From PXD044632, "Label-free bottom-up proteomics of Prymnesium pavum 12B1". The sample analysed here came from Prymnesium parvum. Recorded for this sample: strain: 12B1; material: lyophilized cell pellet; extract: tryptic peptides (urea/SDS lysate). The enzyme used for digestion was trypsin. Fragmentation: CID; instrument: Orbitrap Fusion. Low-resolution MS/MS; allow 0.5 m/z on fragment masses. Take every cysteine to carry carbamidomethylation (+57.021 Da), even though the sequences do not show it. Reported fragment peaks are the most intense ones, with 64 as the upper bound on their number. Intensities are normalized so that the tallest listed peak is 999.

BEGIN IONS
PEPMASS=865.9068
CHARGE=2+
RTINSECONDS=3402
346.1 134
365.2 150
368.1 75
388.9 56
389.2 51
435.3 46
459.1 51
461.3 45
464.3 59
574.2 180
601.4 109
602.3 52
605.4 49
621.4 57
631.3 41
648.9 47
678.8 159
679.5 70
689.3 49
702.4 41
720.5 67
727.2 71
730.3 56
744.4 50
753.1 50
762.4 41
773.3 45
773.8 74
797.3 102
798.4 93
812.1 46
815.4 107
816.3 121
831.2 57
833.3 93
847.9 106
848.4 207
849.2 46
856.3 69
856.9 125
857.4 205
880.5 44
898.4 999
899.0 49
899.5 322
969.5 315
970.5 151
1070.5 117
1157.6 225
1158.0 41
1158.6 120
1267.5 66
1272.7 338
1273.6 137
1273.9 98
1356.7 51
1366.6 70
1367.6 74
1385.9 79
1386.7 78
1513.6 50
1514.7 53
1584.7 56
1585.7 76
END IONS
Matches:
1. ANCIDSTAPAEHVFAK (confidence 0.99)
PTMs: only the fixed ones
Formula: C74H115N21O25S
Error: -6.0 ppm
Backbone bonds with an ion: 13 of 15
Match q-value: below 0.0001
Precursor neutral mass: 1729.799 Da
Order taken from the database: A1-N2, P9-A10
Fragment assignments: {"b3": 346.1, "y3": 365.2, "b4": 459.1, "y4": 464.3, "b5": 574.2, "y5": 601.4, "y5 M+1": 602.3, "y6": 730.3, "b7-H2O": 744.4, "b7": 762.4, "y14²⁺": 773.3, "b8-H2O": 815.4, "b8-NH3": 816.3, "b8": 833.3, "prec-H2O²⁺": 856.9, "y8-H2O": 880.5, "y8": 898.4, "y9": 969.5, "y9 M+1": 970.5, "y10": 1070.5, "y11": 1157.6, "b12": 1267.5, "y12": 1272.7, "y12 M+1": 1273.6, "b13": 1366.6, "y13-H2O": 1367.6, "b14": 1513.6, "b14 M+1": 1514.7, "b15": 1584.7}